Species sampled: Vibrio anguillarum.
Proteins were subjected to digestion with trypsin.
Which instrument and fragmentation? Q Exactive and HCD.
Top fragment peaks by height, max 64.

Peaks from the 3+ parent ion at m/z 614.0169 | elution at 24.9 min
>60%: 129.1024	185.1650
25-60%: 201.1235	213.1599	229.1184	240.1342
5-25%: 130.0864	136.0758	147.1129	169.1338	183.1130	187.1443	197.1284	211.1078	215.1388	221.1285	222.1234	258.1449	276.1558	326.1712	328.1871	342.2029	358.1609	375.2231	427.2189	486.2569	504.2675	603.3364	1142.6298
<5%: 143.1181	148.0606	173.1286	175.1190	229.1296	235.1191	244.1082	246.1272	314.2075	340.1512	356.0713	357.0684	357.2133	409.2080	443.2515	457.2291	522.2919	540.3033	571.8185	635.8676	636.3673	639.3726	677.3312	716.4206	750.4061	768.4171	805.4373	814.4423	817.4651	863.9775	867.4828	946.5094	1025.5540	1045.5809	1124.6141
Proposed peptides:
#1 IVEVEKPVETIVEVEK | favoured
#2 PVETIVEVEKIVEVEK | outside chance
Observed mass: 1839.029 Da
Interpreted peaks under the best match: y1-H2O at 129.1024 | y1-NH3 at 130.0864 | y1 at 147.1129 | internal PV-CO at 169.1338 | a2 at 185.1650 | internal TI-CO at 187.1443 | internal PV at 197.1284 | internal VE-CO at 201.1235 | internal VE-H2O at 211.1078 | b2 at 213.1599 | internal TI at 215.1388 | internal VE at 229.1184 | y2-H2O at 258.1449 | y2 at 276.1558 | a3 at 314.2075 | internal PVE at 326.1712 | internal VEV at 328.1871 | internal EVE-H2O at 340.1512 | b3 at 342.2029 | y3-H2O at 357.2133 | internal EVE at 358.1609 | y3 at 375.2231 | internal PVET at 427.2189 | internal VETI at 443.2515 | internal VEVE at 457.2291 | y4-H2O at 486.2569 | y4 at 504.2675 | internal PVETI at 540.3033 | y10++ at 571.8185 | y5 at 603.3364 | y11++ at 635.8676 | y11++ 13C at 636.3673 | internal PVETIV at 639.3726 | y6 at 716.4206 | y14-H2O++ at 805.4373 | y14++ at 814.4423 | y7 at 817.4651 | y15++ at 863.9775 | y8 at 946.5094 | y9 at 1045.5809 | b10 at 1124.6141 | y10 at 1142.6298